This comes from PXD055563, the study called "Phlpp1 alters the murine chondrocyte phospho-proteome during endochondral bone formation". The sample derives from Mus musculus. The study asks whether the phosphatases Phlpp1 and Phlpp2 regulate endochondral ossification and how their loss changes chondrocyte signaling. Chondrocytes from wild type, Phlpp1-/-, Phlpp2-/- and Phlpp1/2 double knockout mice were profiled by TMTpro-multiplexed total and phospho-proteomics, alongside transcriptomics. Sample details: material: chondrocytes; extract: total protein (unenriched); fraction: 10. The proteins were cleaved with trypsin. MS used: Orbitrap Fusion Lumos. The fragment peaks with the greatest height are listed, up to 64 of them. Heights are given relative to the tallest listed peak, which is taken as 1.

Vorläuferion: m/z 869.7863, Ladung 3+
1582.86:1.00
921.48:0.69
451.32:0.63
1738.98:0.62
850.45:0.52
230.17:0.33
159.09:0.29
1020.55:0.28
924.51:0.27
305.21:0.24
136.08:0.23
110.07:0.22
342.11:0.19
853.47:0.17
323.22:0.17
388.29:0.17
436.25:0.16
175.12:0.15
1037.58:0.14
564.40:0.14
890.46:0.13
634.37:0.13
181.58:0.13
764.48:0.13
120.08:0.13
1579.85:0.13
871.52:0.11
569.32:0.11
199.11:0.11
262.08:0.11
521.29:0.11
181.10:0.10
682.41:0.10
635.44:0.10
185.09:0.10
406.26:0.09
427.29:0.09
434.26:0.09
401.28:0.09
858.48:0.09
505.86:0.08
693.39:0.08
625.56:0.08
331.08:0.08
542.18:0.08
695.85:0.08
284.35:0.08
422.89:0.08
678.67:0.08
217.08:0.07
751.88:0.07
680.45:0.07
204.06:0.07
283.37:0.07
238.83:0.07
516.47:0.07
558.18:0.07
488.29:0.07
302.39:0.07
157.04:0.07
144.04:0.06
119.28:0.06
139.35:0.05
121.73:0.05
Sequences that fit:
1. [+304.2071]-ESITDAVWGSESNYEAIK[+304.2071] (99%)
Modifications: a TMTpro tag on the N-terminus and a TMTpro tag on K18; Molecular formula: C103[13C]14H181N23[15N]4O39; Calculated mass: 2606.3361 Da; Mass error: +0.4 ppm; Cleavages seen: 10 of 17; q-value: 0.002; Species: Mus musculus; Precursor neutral mass: 2606.337 Da; Residues the ladder does not order: T4-D5, W8-Y14
Explained peaks: 136.08 = immonium Y | 159.09 = immonium W | 305.21 = tag ion | 406.26 = a1+ | 434.26 = b1+ | 451.32 = y1+ | 521.29 = b2+ | 564.40 = y2+ | 634.37 = b3+ | 635.44 = y3+ | 764.48 = y4+ | 850.45 = b5+ | 921.48 = b6+ | 1020.55 = b7+